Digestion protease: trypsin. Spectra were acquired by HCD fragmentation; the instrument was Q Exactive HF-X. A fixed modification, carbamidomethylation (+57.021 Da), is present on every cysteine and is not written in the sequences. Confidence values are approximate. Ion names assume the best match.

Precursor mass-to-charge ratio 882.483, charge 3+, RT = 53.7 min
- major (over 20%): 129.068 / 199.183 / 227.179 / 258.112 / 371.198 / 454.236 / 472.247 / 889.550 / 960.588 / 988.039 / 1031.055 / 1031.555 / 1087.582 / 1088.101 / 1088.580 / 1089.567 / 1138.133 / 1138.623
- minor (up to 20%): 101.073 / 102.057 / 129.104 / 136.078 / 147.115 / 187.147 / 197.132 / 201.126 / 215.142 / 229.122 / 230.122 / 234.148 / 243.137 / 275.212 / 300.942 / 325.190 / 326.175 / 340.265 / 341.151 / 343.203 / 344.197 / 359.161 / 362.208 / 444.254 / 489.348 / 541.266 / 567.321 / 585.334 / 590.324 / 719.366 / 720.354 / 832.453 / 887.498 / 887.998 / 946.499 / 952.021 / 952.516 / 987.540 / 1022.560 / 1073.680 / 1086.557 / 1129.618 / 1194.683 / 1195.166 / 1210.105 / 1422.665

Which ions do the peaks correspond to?
  101.07 a2
  102.06 immonium E
  129.07 b2
  129.10 y1-H2O
  147.12 y1
  258.11 b3
  275.21 y2
  343.20 a4
  371.20 b4
  444.25 a5
  454.24 b5-H2O
  472.25 b5
  489.35 y4
  567.32 b6-H2O
  585.33 b6
  887.50 y17 2+
  888.00 y17 2+ isotope
  889.55 y8
  952.02 y18 2+
  952.52 y18 2+ isotope
  960.59 y9
  987.54 y19 2+
  988.04 y19 2+ isotope
  1031.06 y20 2+
  1031.56 y20 2+ isotope
  1073.68 y10
  1129.62 y22-NH3 2+
  1138.13 y22 2+

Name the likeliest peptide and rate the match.
GAEITISAEGADEKEAIAGLTETLKK (near certain)

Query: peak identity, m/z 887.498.
m/z 887.498 is labelled y17 2+, which refers to the last 17 residues (GADEKEAIAGLTETLKK), charge 2+.